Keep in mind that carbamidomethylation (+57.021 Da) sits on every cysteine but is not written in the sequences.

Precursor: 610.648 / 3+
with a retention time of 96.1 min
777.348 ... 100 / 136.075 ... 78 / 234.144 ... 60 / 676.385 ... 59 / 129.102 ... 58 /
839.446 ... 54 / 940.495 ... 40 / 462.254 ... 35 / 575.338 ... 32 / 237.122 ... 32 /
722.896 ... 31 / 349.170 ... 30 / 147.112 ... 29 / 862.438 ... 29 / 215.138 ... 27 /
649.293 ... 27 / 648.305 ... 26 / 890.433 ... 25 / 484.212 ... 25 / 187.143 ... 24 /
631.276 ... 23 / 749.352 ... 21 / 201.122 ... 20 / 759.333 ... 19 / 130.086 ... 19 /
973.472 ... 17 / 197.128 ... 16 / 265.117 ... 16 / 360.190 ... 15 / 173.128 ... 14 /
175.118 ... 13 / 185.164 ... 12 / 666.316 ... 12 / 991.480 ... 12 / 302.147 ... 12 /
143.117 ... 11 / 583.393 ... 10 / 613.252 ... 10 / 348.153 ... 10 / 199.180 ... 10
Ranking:
- ESREFQITYTLLDSK | 99%
Mods: none
Chemical formula: C81H128N20O28
Intensity explained: 81%
Bonds covered: 10 of 14
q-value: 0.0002
Fragment ions:
129.102  y1-H2O
130.086  y1-NH3
136.075  imm Y
147.112  y1
187.143  int(IT-CO)
197.128  int(IT-H2O)
215.138  int(IT)
234.144  y2
237.122  int(TY-CO)
265.117  int(TY)
349.170  y3
462.254  y4
484.212  b4-H2O
575.338  y5
631.276  b5-H2O
649.293  b5
676.385  y6
749.352  a6
759.333  b6-H2O
777.348  b6
839.446  y7
862.438  a7
890.433  b7
940.495  y8
973.472  b8-H2O
991.480  b8

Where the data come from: Proteins were cut into peptides with trypsin. Tandem mass spectra were obtained on Q Exactive Plus by means of HCD fragmentation.